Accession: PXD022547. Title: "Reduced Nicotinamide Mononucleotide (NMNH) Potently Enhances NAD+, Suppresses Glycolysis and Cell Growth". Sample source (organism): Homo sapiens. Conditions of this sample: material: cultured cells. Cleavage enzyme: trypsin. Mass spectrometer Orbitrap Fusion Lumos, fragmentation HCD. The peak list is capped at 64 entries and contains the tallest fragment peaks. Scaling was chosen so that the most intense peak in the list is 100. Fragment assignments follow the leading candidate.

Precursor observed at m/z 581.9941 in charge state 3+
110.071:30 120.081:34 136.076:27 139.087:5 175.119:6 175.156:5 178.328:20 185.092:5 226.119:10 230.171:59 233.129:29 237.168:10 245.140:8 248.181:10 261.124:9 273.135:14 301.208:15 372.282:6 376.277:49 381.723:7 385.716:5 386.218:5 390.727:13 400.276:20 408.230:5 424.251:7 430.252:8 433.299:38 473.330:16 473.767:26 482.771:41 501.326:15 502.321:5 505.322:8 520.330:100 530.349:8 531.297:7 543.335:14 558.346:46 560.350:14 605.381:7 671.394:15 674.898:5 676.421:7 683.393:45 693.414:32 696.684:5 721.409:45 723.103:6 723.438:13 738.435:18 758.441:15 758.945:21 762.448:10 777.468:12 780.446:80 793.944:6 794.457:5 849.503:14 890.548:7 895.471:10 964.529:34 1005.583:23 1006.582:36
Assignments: y1 (376.277), y2 (433.299), y3 (520.330), y4 (683.393), y5 (780.446), y5(2+) (390.727), y6 (895.471), b6 (849.503), b7 (964.529), b7(2+) (482.771), b8(2+) (531.297), y3-H2O (502.321), y5-H2O(2+) (381.723), b7-H2O(2+) (473.767), int(PY-CO) (233.129), int(PY) (261.124), immonium Y (136.076), intact tag (230.171)
Plausible peptides:
* AVTGYK(tmt)DPYSGK(tmt) (confidence 99%)
PTMs: a TMT 6/10/11-plex tag on K6 and a TMT 6/10/11-plex tag on K12
Molecular formula: C74[13C]8H128N16[15N]2O23
Precursor error: -0.2 ppm
Backbone bonds with an ion: 6 of 11
Protein match: Plectin (PLEC, Q15149)
Protein positions: 4147-4158
Observed mass: 1742.960 Da
Residues the ladder does not order: A1-K6